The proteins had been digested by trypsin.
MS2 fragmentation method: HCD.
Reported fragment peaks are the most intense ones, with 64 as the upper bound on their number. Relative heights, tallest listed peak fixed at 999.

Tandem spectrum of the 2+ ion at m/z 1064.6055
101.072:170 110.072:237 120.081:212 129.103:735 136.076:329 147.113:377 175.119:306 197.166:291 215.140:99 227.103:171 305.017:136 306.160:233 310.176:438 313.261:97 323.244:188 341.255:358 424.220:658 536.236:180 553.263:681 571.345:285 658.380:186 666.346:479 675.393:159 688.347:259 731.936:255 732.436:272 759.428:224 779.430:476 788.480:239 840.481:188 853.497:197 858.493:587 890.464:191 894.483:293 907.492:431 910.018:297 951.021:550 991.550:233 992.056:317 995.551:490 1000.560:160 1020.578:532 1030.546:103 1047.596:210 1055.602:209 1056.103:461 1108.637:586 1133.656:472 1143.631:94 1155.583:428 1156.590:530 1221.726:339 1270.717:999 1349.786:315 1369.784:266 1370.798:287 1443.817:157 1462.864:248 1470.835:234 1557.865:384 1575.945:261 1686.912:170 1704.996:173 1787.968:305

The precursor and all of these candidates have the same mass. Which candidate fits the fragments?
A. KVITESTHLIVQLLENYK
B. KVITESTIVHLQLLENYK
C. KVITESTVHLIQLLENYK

The peptide is KVITESTVHLIQLLENYK (C).

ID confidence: 99%
Ions assigned: imm. Q at 101.072; imm. H at 110.072; y1-H2O at 129.103; imm. Y at 136.076; y1 at 147.113; internal IT at 215.140; y2 at 310.176; a3 at 313.261; b3-H2O at 323.244; b3 at 341.255; y3 at 424.220; y4-NH3 at 536.236; y4 at 553.263; b5 at 571.345; b6 at 658.380; y5 at 666.346; b12 2+ at 675.393; b13 2+ at 731.936; b13 2+ isotope at 732.436; b7 at 759.428; y6 at 779.430; b14 2+ at 788.480; b8-H2O at 840.481; b8 at 858.493; y7-NH3 at 890.464; y15 2+ at 894.483; y7 at 907.492; b16 2+ at 910.018; y16 2+ at 951.021; b17 2+ at 991.550; b17 2+ isotope at 992.056; b9 at 995.551; y17 2+ at 1000.560; y8 at 1020.578; precursor-H2O 2+ at 1055.602; precursor-H2O 2+ isotope at 1056.103; b10 at 1108.637; y9 at 1133.656; b11 at 1221.726; y10 at 1270.717; b12 at 1349.786; y11 at 1369.784; y11 isotope at 1370.798; b13 at 1462.864; y12 at 1470.835; y13 at 1557.865; b14 at 1575.945; y14 at 1686.912; b15 at 1704.996; y15 at 1787.968